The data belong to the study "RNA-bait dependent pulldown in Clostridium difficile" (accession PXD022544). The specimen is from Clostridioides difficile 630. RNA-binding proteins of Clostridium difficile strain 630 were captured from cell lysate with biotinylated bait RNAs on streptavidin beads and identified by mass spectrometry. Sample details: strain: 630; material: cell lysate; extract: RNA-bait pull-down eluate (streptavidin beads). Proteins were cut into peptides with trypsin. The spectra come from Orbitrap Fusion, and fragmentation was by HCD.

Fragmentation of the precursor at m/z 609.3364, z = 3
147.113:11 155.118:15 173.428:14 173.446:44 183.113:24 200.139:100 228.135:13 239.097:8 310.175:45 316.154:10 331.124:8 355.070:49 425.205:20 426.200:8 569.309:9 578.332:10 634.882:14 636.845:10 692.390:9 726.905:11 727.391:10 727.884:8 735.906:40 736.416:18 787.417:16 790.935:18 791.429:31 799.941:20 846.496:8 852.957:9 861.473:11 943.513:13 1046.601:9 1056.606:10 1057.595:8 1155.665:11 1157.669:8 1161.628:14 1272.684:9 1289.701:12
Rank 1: NLQSDIVIRPHKDYK - near certain
Modifications: none; Elemental formula: C81H132N24O24; Theoretical neutral mass: 1824.9846 Da; Matched intensity: 59%; Backbone bonds with an ion: 11 of 14; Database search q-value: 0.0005; Organism: Clostridioides difficile
Peak identities: 147.113 -> y1 | 200.139 -> a2 | 228.135 -> b2 | 310.175 -> y2 | 331.124 -> QSD internal | 425.205 -> y3 | 426.200 -> b4-NH3 | 578.332 -> y9++ | 634.882 -> y10++ | 692.390 -> y11++ | 726.905 -> y12-H2O++ | 727.391 -> y12-NH3++ | 735.906 -> y12++ | 787.417 -> y6 | 790.935 -> y13-H2O++ | 791.429 -> y13-NH3++ | 799.941 -> y13++ | 943.513 -> y7 | 1056.606 -> y8 | 1155.665 -> y9